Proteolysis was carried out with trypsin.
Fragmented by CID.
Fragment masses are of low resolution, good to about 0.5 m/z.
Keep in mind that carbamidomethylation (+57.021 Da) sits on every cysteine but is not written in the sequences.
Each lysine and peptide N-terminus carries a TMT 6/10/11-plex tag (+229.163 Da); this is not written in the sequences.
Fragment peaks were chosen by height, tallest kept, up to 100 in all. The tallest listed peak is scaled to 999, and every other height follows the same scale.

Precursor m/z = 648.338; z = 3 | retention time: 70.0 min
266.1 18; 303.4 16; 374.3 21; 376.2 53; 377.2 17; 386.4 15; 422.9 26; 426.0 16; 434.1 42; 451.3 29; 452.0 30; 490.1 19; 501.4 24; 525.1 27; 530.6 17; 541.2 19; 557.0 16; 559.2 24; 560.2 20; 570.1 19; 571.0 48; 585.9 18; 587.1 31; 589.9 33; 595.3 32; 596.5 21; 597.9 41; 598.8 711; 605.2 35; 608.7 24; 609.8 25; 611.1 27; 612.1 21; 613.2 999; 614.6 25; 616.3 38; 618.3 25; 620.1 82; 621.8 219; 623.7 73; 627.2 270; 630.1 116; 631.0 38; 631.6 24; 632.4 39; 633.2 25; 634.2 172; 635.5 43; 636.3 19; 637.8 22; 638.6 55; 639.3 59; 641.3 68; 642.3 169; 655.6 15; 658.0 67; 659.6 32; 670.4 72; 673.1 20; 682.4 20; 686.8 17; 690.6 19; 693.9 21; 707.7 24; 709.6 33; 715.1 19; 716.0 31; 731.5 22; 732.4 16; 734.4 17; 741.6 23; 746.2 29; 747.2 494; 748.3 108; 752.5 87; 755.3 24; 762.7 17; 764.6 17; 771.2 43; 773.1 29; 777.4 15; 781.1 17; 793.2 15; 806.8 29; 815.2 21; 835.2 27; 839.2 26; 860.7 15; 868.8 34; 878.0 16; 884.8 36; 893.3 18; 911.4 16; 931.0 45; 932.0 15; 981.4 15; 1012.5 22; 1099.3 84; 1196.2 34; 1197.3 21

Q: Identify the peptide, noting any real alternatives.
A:
1) AWFLPPACLSHCVR: 99%

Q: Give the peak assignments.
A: [(434.1, "y3+"), (571.0, "y4+"), (598.8, "y10++"), (634.2, "b3+"), (642.3, "p-H2O+++"), (658.0, "y5+"), (747.2, "b4+"), (748.3, "b4+ iso1"), (755.3, "b11++"), (771.2, "y6+"), (884.8, "b13++"), (1012.5, "b7+"), (1099.3, "y9+"), (1196.2, "y10+"), (1197.3, "y10+ iso1")]